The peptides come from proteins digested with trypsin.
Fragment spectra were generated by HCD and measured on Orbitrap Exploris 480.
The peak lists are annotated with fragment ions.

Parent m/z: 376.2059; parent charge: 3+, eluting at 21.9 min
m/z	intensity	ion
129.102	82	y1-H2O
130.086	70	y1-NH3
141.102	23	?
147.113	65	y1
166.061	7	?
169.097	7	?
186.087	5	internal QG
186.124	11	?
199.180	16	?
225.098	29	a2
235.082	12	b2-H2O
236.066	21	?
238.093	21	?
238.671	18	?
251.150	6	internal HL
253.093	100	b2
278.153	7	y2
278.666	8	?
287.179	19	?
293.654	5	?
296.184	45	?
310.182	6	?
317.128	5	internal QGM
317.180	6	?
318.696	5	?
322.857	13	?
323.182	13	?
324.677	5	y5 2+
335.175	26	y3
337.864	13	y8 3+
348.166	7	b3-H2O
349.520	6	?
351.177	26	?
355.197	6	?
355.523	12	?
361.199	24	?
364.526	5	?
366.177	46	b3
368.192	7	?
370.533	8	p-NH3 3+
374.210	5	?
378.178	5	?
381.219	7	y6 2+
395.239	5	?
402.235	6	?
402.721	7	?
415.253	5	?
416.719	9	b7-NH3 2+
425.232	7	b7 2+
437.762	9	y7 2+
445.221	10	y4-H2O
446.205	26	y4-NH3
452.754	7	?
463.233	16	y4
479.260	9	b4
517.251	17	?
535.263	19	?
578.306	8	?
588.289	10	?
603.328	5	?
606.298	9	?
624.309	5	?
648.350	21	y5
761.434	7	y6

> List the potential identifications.
DHLIK[Carbamidomethyl]QGMK
Estimated probability: 0.90